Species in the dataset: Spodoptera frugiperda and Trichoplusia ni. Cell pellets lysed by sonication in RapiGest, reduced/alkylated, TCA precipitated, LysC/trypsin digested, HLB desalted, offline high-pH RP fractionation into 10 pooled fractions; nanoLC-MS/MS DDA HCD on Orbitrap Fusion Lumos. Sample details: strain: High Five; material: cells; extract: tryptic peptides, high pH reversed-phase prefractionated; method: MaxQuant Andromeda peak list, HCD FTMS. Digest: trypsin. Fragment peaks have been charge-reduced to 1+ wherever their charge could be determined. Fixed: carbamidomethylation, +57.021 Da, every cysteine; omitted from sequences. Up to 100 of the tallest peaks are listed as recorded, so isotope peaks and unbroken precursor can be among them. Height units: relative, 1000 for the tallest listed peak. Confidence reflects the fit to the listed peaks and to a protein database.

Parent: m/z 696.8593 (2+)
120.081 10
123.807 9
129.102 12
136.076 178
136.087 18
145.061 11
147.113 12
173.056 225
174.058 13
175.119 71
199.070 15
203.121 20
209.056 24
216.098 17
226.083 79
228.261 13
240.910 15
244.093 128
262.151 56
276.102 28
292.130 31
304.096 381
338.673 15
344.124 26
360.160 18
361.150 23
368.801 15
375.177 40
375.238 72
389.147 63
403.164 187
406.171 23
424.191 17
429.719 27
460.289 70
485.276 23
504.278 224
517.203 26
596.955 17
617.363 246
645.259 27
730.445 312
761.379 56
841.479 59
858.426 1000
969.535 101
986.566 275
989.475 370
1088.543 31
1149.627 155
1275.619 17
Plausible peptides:
* ENYQQLIELSR 0.99
PTMs: none
Molecular formula: C60H97N17O21
Bond coverage: 8 of 10
From protein: 28S ribosomal protein S22, mitochondrial (LOC113491756, A0A7E5V8U9)
Organism: Trichoplusia ni
Measured neutral mass: 1391.704 Da
Assigned peaks: Imm-Y at 136.076, y1 at 175.119, a2 at 216.098, b2-H2O at 226.083, b2 at 244.093, y2 at 262.151, int. YQ at 292.130, y3 at 375.238, b3-H2O at 389.147, int. NYQ at 406.171, y8-NH3++ at 485.276, y4 at 504.278, b4-H2O at 517.203, y5 at 617.363, b5-H2O at 645.259, y6 at 730.445, y7-NH3 at 841.479, y8-NH3 at 969.535, y8 at 986.566, y9 at 1149.627